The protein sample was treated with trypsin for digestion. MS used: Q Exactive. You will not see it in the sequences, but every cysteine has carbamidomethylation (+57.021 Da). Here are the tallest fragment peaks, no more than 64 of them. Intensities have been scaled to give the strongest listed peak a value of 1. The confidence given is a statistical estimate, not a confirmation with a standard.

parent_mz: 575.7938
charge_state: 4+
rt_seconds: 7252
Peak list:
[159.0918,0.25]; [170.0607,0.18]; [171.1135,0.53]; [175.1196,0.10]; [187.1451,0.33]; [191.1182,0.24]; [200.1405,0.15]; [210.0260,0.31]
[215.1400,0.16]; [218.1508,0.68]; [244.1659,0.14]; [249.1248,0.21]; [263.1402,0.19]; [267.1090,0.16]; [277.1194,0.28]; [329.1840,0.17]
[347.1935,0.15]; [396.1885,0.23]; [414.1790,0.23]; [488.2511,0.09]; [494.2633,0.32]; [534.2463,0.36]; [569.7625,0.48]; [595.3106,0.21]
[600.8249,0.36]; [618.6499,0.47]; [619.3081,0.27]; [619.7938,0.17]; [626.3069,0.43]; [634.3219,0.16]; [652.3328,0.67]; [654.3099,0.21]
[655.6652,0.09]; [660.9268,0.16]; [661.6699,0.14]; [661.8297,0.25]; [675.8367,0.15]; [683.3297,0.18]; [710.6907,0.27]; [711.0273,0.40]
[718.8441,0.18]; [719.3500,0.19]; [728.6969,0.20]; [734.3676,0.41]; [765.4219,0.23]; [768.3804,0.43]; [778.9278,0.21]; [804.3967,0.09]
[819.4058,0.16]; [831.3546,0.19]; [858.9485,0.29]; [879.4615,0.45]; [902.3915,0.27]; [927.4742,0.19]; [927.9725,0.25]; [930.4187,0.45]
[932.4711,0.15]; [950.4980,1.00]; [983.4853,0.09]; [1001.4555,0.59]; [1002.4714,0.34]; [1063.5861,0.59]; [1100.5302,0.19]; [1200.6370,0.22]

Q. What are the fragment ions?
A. 218.15 = y2 +AK | 347.19 = y3 +E | 494.26 = y4 +F | 595.31 = y5 +T | 652.33 = y6 +G | 765.42 = y7 +L | 879.46 = y8 +N | 950.50 = y9 +A | 1063.59 = y10 +L | 1200.64 = y11 +H | 600.82 = y11++ | 778.93 = y15++ | 858.95 = y16++ +C | 927.47 = y17++ +H | 618.65 = y17+++ | 661.67 = y18+++ +E | 710.69 = y19+++ +F | 734.37 = y20+++ +A | 171.11 = b2 +VA | 831.35 = b7 | 1001.46 = b9 +GI | 1100.53 = b10 +V | 675.84 = b12++ +HL | 768.38 = b14++ +AN | 200.14 = y2-H2O | 329.18 = y3-H2O | 634.32 = y6-H2O | 983.49 = y18-NH3++ | 249.12 = internal TF | 267.11 = internal EH | 277.12 = internal FE | 414.18 = internal FEH | 711.03 = y19+++ iso1 | 927.97 = y17++ iso1

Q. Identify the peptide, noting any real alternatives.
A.
  VAFEHCSGIVHLANLGTFEAK: near certain, 99%

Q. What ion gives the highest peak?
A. The peak at m/z 950.4980 comes from y9, that is, the last 9 residues (ANLGTFEAK), charge 1+.

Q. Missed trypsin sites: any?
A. No missed cleavages.

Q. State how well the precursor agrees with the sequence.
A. The calculated value is m/z 575.7928, and the resulting error is +1.8 ppm.